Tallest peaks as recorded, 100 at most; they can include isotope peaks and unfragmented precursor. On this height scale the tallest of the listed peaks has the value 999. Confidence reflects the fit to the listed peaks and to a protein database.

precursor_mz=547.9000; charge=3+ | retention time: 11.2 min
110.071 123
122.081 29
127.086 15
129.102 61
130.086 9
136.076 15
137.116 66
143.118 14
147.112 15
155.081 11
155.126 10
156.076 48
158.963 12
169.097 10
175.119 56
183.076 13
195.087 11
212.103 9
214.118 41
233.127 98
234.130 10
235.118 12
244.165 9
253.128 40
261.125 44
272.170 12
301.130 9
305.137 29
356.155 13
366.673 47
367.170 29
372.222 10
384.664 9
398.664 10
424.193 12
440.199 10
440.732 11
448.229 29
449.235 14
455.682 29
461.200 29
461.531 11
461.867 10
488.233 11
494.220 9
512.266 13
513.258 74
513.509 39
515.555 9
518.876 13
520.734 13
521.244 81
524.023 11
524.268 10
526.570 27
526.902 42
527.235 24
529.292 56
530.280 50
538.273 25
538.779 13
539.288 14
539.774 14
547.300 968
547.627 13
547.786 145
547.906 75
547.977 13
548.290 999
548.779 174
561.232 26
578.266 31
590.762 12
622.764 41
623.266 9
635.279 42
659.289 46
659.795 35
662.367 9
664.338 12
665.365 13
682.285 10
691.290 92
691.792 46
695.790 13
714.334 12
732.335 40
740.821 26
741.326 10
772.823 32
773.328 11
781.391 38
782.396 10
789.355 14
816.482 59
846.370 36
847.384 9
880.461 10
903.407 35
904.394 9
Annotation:
m/z 156.08: y1
m/z 253.13: y2
m/z 367.17: y4
m/z 424.19: y5
m/z 521.24: y6
m/z 578.27: y7
m/z 635.28: y8
m/z 732.34: y9
m/z 366.67: y9++
m/z 789.36: y10
m/z 846.37: y11
m/z 903.41: y12
m/z 520.73: y13++
m/z 622.76: y15++
m/z 691.29: y16++
m/z 461.20: y16+++
m/z 772.82: y17++
m/z 261.13: b2
m/z 398.66: b7++
m/z 455.68: b9++
m/z 561.23: b12++
m/z 235.12: y2-H2O
m/z 590.76: y15-CH4SO++
m/z 659.29: y16-CH4SO++
m/z 740.82: y17-CH4SO++
m/z 233.13: a2
m/z 526.57: prec-CH4SO+++
m/z 127.09: int(GP-CO)
m/z 155.08: int(GP)
m/z 195.09: int(HG)
m/z 212.10: int(GGP)
m/z 301.13: int(YH)
m/z 110.07: immonium H
m/z 136.08: immonium Y
m/z 234.13: a2 M+1
m/z 461.53: y16+++ M+1
m/z 461.87: y16+++ M+2
m/z 526.90: prec-CH4SO+++ M+1
m/z 527.24: prec-CH4SO+++ M+2
m/z 623.27: y15++ M+1
m/z 659.80: y16-CH4SO++ M+1
m/z 691.79: y16++ M+1
m/z 741.33: y17-CH4SO++ M+1
m/z 773.33: y17++ M+1
Likeliest peptide: PYHGM[Oxidation]HGGGPGGPGGGPH - 90%
Modifications: oxidation on M5
Molecular formula: C70H96N24O21S
Calculated mass: 1640.6903 Da
Mass error: -7.4 ppm
Matched intensity: 29%
Bonds covered: 15 of 17
Protein: Splicing factor 1 (SF1, Q15637)
Measured neutral mass: 1640.678 Da

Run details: organism=Homo sapiens. Spectra were acquired by HCD fragmentation.